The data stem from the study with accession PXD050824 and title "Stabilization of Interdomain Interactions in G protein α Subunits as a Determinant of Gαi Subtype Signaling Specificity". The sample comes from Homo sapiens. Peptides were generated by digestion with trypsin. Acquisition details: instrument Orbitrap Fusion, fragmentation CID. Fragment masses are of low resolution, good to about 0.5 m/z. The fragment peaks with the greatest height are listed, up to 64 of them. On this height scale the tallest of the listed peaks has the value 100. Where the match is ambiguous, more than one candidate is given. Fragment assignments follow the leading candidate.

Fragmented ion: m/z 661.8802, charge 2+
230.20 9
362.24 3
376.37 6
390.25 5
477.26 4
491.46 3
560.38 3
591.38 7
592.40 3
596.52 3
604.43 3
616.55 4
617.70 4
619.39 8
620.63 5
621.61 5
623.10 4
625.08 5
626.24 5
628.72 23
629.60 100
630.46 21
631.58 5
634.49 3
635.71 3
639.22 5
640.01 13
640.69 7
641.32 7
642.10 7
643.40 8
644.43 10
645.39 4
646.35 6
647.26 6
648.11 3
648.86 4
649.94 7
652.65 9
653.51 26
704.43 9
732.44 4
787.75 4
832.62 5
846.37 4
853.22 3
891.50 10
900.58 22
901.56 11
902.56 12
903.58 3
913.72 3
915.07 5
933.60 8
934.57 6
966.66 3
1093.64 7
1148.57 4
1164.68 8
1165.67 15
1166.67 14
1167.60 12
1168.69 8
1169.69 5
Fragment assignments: 376.37: y1 +K[TMT6plex], 477.26: y2 +T, 704.43: y4 +LN, 832.62: y5 +Q, 933.60: y6 +T, 390.25: b1 +[TMT6plex]-C[Carbamidomethyl], 491.46: b2 +T, 619.39: b3 +Q, 732.44: b4 +L, 846.37: b5 +N, 362.24: a1, 652.65: prec-H2O 2+, 934.57: y6 isotope
Interpretation: [TMT6plex]-C[Carbamidomethyl]TQLNTK[TMT6plex]
Assignment confidence: good
Elemental formula: C50[13C]8H101N13[15N]2O17S
Calculated monoisotopic mass: 1321.7430 Da
Share of listed intensity explained: 14%
Bonds covered: 6 of 6
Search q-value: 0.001
Organism: Homo sapiens
Order not shown by the fragments: none